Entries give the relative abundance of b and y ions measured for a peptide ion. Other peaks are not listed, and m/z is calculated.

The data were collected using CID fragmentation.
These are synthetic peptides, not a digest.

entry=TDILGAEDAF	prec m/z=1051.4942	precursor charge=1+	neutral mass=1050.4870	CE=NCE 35
#M/Z	norm. int.	assignment
886.415	999	b9+
815.378	370	b8+
700.351	220	b7+
571.309	90	b6+
722.336	90	y7+
609.251	50	y6+
552.230	30	y5+
481.193	10	y4+
500.271	10	b5+
//

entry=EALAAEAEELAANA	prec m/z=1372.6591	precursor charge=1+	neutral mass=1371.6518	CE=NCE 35
#M/Z	norm. int.	assignment
1169.568	999	b12+
1098.531	839	b11+
1027.494	509	b10+
1283.611	430	b13+
914.410	200	b9+
785.368	110	b8+
656.325	40	b7+
585.288	20	b6+
917.421	10	y9+
//

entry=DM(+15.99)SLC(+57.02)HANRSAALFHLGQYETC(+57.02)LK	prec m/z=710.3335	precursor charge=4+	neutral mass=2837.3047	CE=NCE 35
#M/Z	norm. int.	assignment
859.421	999	y22+++
792.716	421	y20+++
795.861	421	b14++
998.461	381	y8+
576.596	289	b15+++
665.785	289	b12++
830.411	250	y21+++
860.379	237	b22+++
633.298	223	b17+++
864.391	210	b15++
698.340	197	y11++
813.381	197	y6+
670.007	184	y17+++
739.372	184	y19+++
693.686	171	y18+++
722.327	171	b13++
773.353	171	b20+++
650.318	145	y5+
807.035	131	b21+++
831.312	131	b7+
614.291	118	b16+++
624.806	118	y10++
1111.545	118	y9+
675.984	105	b18+++
556.276	92	y9++
790.401	92	y13++
898.074	92	b23+++
521.275	79	y4+
869.435	79	y15++
941.440	79	y7+
623.216	66	b5+
630.266	66	b11++
825.919	66	y14++
920.933	66	b16++
631.993	53	y16+++
730.339	53	b19+++
530.910	39	b14+++
551.232	39	b9++
760.275	39	b6+
908.433	39	y23+++
1013.473	39	b18++
263.070	26	b2+
420.228	26	y3+
463.186	26	b4+
471.223	26	y7++
473.181	26	b8++
527.269	26	y13+++
594.748	26	b10++
754.882	26	y12++
949.443	26	b17++
1095.004	26	b19++
1159.526	26	b20++
1248.604	26	y10+
260.197	13	y2+
350.102	13	b3+
380.641	13	b6++
444.192	13	b12+++
499.734	13	y8++
503.590	13	y12+++
945.355	13	b8+
947.486	13	y16++
1004.507	13	y17++
1040.026	13	y18++
1101.456	13	b9+
1108.555	13	y19++
//

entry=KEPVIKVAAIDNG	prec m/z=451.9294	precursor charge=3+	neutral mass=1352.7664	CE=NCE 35
#M/Z	norm. int.	assignment
525.340	999	b10++
433.279	802	b8++
582.853	424	b11++
468.797	409	b9++
567.350	288	b5+
639.874	151	b12++
305.109	106	y3+
397.760	106	b7++
418.193	61	y4+
190.082	45	y2+
284.179	45	b5++
489.230	45	y5+
258.145	30	b2+
348.226	30	b6++
355.198	30	b3+
394.219	30	y8++
613.343	30	y12++
695.445	30	b6+
//

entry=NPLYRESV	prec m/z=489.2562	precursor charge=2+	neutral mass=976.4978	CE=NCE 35
#M/Z	norm. int.	assignment
653.325	999	y5+
432.235	859	y7++
325.187	400	b3+
383.708	390	y6++
430.717	360	b7++
766.409	300	y6+
212.103	200	b2+
773.394	70	b6+
205.118	60	y2+
644.352	60	b5+
387.201	50	b6++
860.426	50	b7+
334.161	20	y3+
245.635	10	y4++
322.679	10	b5++
863.462	10	y7+
//

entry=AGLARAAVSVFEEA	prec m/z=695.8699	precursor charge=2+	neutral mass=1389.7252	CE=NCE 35
#M/Z	norm. int.	assignment
651.346	999	b13++
896.531	909	b10+
710.431	839	b8+
495.209	380	y4+
681.309	360	y6+
1043.600	350	b11+
586.825	310	b12++
1172.642	300	b12+
594.277	150	y5+
611.362	150	b7+
797.463	140	b9+
522.303	90	b11++
780.377	90	y7+
348.140	60	y3+
469.288	60	b5+
540.325	60	b6+
219.098	40	y2+
660.351	40	y13++
922.452	40	y9+
448.769	20	b10++
539.780	20	y10++
851.415	20	y8+
1078.553	20	y10+
575.299	10	y11++
//

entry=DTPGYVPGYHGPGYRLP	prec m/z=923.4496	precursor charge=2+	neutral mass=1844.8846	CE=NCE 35
#M/Z	norm. int.	assignment
1213.611	999	y11+
865.936	889	y16++
815.412	679	y15++
607.309	220	y11++
759.415	190	y7+
896.474	140	y8+
1312.680	110	y12+
702.393	90	y6+
1087.484	90	b10+
656.844	80	y12++
633.288	70	b6+
809.376	70	b15++
534.219	40	b5+
1116.558	40	y10+
1144.506	40	b11+
766.886	30	y14++
605.341	20	y5+
738.375	20	y13++
787.362	20	b8+
950.425	20	b9+
1059.537	20	y9+
1461.643	20	b14+
385.256	10	y3+
1475.743	10	y13+
1532.765	10	y14+
//